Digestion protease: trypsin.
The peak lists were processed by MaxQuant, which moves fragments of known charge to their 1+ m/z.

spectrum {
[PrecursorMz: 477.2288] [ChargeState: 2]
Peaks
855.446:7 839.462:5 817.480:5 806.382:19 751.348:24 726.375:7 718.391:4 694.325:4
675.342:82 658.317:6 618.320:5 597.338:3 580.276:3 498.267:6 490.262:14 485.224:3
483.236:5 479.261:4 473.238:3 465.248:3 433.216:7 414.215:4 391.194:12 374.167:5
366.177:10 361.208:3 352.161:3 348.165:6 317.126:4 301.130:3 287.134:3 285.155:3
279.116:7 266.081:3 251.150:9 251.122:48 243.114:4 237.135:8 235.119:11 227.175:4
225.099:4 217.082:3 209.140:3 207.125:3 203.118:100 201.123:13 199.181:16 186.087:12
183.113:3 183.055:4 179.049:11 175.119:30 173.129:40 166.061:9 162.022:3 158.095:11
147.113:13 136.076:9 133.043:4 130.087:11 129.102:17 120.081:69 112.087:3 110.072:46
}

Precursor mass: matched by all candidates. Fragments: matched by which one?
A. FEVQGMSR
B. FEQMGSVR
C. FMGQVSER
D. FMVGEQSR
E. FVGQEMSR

Option C: FMGQVSER. In terms of matched b and y ions, the counts are 2 for A, 2 for B, 7 for C, 4 for D and 2 for E.

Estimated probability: 0.99
Peaks accounted for: y1 (175.119), y3 (391.194), y4 (490.262), y5 (618.320), y6 (675.342), y7 (806.382), b2 (279.116), y2-NH3 (287.134), y3-NH3 (374.167), y4-NH3 (473.238), y6-NH3 (658.317), a2 (251.122), int GQV (285.155), int MGQ (317.126), imm. R-NH3 (112.087), imm. F (120.081)